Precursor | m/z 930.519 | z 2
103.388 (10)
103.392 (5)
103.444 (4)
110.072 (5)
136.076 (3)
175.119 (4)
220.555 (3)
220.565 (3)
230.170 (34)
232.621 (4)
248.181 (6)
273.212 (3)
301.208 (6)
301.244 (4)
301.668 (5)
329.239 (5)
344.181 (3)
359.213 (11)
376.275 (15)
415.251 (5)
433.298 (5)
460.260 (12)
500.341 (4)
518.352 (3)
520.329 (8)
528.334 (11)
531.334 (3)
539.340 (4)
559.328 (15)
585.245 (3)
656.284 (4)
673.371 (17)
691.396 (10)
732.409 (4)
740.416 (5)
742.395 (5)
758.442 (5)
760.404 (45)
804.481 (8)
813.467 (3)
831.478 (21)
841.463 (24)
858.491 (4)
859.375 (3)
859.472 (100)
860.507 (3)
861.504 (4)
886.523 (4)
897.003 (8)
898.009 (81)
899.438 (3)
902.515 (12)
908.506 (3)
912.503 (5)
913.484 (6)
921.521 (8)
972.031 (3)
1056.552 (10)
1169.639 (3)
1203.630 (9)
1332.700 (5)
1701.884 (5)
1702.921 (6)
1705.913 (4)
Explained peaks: 136.08 immonium Y; 230.17 intact tag; 273.21 a1; 301.21 b1; 376.28 y1; 415.25 b3; 433.30 y2; 500.34 a4; 520.33 y3; 528.33 b4; 691.40 b5; 740.42 y5; 804.48 b6; 861.50 b7; 912.50 y7; 921.52 precursor-H2O++; 1056.55 y9; 1169.64 y10; 1332.70 y11
Sequences that fit:
#1 [TMT6plex]-AGGIYIGSTAGYSGK[TMT6plex] (confident, 98%)
Modifications: a TMT 6/10/11-plex tag on the N-terminus and a TMT 6/10/11-plex tag on K15; Elemental formula: C78[13C]8H136N18[15N]2O25; Matched intensity: 23%; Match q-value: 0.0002; Taxon: Oceanidesulfovibrio marinus; Order not fixed by the main ion series: T9-A10, G11-Y12

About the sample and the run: Sample origin: Oceanidesulfovibrio marinus. Sample conditions: run type: fraction series; strain: CS1; material: cells. Proteolysis: trypsin. Tandem mass spectra were obtained on Q Exactive Plus by means of HCD fragmentation.